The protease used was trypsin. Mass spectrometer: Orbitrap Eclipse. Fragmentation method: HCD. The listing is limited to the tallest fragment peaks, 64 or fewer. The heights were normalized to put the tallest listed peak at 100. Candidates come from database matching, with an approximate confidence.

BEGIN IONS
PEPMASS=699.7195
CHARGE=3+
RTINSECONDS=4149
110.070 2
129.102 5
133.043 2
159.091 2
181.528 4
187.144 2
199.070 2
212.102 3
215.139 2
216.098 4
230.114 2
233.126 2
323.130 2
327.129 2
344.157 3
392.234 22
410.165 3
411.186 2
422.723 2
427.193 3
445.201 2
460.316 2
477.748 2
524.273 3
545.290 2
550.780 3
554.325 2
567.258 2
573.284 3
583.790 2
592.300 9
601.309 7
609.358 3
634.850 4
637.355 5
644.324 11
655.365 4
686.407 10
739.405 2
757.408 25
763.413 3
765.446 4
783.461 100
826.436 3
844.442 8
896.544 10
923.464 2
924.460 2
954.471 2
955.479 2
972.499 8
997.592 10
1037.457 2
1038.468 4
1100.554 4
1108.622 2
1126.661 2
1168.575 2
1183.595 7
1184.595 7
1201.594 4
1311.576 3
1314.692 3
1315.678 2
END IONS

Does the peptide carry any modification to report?
The answer is no.

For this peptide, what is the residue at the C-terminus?
The residue is lysine (K).

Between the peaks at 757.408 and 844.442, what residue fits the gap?
Observed 87.034, residue mass 87.032, matched to serine (S).

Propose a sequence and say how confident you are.
#1 KSIEDAISQQTLPPESLLK, high, 99%

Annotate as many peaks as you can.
{"y7": 783.461, "b7": 757.408, "y7^2+": 392.234, "b6": 644.324, "y9": 997.592, "y6": 686.407, "y8": 896.544, "b11-H2O^2+": 592.300, "b9": 972.499, "b8": 844.442, "b11^2+": 601.309, "b11-NH3": 1184.595, "b11-H2O": 1183.595, "int(PPESLL)": 637.355, "y1-H2O": 129.102, "int(SQ)": 216.098, "b11": 1201.594, "y7-H2O": 765.446, "b10": 1100.554, "int(QT-H2O)": 212.102, "b10^2+": 550.780, "b5": 573.284, "int(SQQ)": 344.157, "b8-H2O": 826.436, "int(PPESL)": 524.273, "b12": 1314.692, "b9-NH3": 955.479, "y3^2+": 187.144, "b9-H2O^2+": 477.748, "y10-NH3": 1108.622, "int(PPES)": 411.186, "int(QT)": 230.114, "a5": 545.290, "int(SQQT)": 445.201, "b8^2+": 422.723, "int(TL)": 215.139, "b7-H2O": 739.405, "y10-H2O^2+": 554.325, "y4": 460.316}

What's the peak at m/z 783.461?
The ion observed at m/z 783.461 is y7. It represents the last 7 residues (PPESLLK), charge 1+.

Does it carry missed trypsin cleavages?
The enzyme failed to cut after K1, giving a count of 1.

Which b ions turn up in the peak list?
b5, b6, b7, b8, b9, b10, b11 and b12.